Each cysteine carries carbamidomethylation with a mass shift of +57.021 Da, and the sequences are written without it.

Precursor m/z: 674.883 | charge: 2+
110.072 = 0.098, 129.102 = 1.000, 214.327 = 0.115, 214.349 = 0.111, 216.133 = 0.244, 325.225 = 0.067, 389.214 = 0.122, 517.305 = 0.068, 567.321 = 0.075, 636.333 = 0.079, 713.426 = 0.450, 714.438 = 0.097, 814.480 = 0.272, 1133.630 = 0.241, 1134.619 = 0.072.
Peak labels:
m/z 389.21: y3
m/z 517.31: y4
m/z 713.43: y6
m/z 814.48: y7
m/z 1133.63: y10
m/z 567.32: y10 2+
m/z 216.13: b2
m/z 636.33: b6
m/z 129.10: y1-H2O
m/z 325.23: internal PVK
Best hit: SKGYVTPVKNQK
Est. probability: 90%
Could also be: -
Modifications: none; Chemical formula: C60H101N17O18; Matched intensity: 84%; Bonds covered: 5 of 11; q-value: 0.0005; Neutral mass: 1347.751 Da

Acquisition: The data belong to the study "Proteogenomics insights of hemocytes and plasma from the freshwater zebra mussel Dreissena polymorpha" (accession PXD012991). The sample derives from Dreissena polymorpha. Proteolysis: trypsin. These spectra were measured on Q Exactive.